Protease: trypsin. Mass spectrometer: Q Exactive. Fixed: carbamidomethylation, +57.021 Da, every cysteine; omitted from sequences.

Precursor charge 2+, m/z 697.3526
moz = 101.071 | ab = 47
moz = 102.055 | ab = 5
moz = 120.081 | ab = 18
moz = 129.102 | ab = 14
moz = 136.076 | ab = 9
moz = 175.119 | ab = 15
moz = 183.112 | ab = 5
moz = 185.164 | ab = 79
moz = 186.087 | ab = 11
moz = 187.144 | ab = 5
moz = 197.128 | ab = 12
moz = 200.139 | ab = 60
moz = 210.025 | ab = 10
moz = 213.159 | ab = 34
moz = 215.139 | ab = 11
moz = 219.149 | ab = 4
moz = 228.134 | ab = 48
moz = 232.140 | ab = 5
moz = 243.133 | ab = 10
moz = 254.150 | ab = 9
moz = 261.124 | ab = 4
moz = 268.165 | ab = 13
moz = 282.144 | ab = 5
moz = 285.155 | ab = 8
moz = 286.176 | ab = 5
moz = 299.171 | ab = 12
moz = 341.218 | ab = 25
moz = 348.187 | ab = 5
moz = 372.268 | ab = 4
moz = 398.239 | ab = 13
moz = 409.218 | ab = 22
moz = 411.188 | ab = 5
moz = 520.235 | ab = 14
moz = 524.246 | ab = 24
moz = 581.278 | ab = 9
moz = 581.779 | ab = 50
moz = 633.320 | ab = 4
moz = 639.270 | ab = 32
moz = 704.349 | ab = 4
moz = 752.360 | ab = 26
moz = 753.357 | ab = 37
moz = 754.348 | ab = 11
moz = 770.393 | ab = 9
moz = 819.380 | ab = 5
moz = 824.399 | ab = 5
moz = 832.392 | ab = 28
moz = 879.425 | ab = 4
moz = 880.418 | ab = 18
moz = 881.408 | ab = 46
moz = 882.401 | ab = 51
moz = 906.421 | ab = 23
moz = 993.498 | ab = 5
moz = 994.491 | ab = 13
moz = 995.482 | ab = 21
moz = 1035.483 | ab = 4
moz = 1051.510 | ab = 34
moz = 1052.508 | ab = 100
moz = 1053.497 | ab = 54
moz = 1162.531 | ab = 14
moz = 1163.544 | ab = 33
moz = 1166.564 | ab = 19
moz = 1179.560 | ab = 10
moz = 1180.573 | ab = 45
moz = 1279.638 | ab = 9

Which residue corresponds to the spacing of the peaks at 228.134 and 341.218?
Between the peaks lies a gap of 113.084, matching leucine or isoleucine (L/I), for which the residue mass is 113.084.

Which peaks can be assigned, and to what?
m/z 348.187: y3
m/z 520.235: y5
m/z 633.320: y6
m/z 704.349: y7
m/z 819.380: y8
m/z 906.421: y9
m/z 1166.564: y11
m/z 1279.638: y12
m/z 228.134: b2
m/z 341.218: b3
m/z 129.102: y1-H2O
m/z 1035.483: y10-H2O
m/z 200.139: a2
m/z 120.081: Imm-F

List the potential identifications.
1. NILFSDAIGDNSK (confident, 99%)
Apparently also in the isolation window: IVQGLEIDDFSR (2+, m/z 696.36): y1 175.119, b2 213.159, b4 398.239, y3 409.218, y4 524.246, y5 639.270, y6 752.360, y10 1179.560